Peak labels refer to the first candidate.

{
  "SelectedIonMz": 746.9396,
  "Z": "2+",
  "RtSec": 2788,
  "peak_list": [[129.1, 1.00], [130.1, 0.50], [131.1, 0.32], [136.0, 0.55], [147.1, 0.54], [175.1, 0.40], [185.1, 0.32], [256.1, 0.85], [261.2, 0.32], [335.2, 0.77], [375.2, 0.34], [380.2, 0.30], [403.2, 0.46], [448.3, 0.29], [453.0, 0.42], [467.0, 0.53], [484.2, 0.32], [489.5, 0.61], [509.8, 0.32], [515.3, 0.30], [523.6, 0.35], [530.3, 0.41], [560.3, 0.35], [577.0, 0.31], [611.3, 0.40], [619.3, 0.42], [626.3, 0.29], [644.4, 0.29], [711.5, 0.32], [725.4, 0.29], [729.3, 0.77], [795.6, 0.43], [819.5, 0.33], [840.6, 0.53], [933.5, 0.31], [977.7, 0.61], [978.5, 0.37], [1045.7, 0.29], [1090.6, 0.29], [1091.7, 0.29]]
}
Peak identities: y1+ 147.1, y3+ 335.2, y4+ 448.3, y8+ 840.6, y9+ 977.7, y9++ 489.5, y10+ 1090.6, y13++ 711.5, b3+ 256.1, b4+ 403.2, b8+ 795.6, b9++ 467.0, b10+ 1045.7, b10++ 523.6, y1-H2O+ 129.1, y9+ isotope 978.5
Putative peptide: AAIFLHAAHLISTK
Confidence in the match: 99%
PTMs: none
Molecular formula: C70H113N19O17
Calculated monoisotopic mass: 1491.8562 Da
Precursor mass error: +5.7 ppm
Bonds covered: 10 of 13
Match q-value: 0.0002
Source protein: Multifunctional fusion protein (Tb10.70.4280, Q38BS5)
Precursor neutral mass: 1491.865 Da

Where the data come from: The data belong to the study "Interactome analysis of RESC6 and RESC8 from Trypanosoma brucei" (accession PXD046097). In terms of species, the sample is from Trypanosoma brucei. Conditions of this sample: strain: procyclic form 29-13; material: mitochondrial extract; extract: streptavidin pulldown of biotinylated proteins; genotype: RESC8-TurboID, RESC14 RNAi. The protease used was trypsin. MS instrument: Orbitrap Fusion Lumos | fragmentation: HCD. Expect fragment mass errors of up to 0.5 m/z.